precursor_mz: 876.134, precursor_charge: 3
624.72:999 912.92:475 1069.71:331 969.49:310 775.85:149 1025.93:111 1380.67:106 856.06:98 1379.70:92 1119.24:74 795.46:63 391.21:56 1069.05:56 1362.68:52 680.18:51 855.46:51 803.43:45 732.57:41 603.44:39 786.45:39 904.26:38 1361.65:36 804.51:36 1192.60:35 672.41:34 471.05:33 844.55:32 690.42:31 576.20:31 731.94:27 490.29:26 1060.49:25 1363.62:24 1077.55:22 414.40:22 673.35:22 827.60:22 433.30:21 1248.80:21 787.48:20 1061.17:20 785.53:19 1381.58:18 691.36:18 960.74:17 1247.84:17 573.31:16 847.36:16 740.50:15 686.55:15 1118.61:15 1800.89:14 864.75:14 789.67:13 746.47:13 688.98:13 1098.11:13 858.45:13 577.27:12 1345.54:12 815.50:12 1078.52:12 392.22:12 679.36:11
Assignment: NEFVSLINC(+57.02)SSQPPLISHGIGK(+229.16) - very high
Modifications: carbamidomethylation on C9 and a TMT 6/10/11-plex tag on K22
Elemental formula: C113[13C]4H189N30[15N]O35S
Share of listed intensity explained: 68%
Cleavages seen: 14 of 21
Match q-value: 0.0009
Residues whose order the peaks leave open: N1-E2, S11-Q12, P13-L15, S17-H18, G19-I20, G21-K22
Interpreted peaks:
* 391.21 = b3
* 392.22 = b3 isotope
* 414.40 = y6(2+)
* 433.30 = y2
* 471.05 = y7(2+)
* 490.29 = b4
* 603.44 = y4
* 624.72 = y10(2+)
* 672.41 = b6-H2O
* 731.94 = y12(2+)
* 775.85 = y13(2+)
* 786.45 = b7-NH3
* 795.46 = y20(3+)
* 803.43 = b7
* 827.60 = y6
* 855.46 = y14(2+)
* 912.92 = y15(2+)
* 969.49 = y16(2+)
* 1025.93 = y17(2+)
* 1069.05 = y18(2+)
* 1077.55 = b9
* 1078.52 = b9 isotope
* 1361.65 = b12-H2O
* 1362.68 = b12-NH3
* 1363.62 = b12-NH3 isotope
* 1379.70 = b12

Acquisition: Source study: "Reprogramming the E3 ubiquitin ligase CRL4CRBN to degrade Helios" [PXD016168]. Sample species: Homo sapiens. Experimental condition: run type: fraction series; strain: Jurkat; material: cells; health: T-cell acute lymphoblastic leukemia cell line; time: 4 hours; tmt channels: vehicle (DMSO) x3, ALV1 1 µM, ALV2 1 µM; fraction: 23. The protease here was trypsin. Fragmentation by CID; spectra measured on Orbitrap Fusion Lumos. Low-resolution MS/MS; allow 0.5 m/z on fragment masses.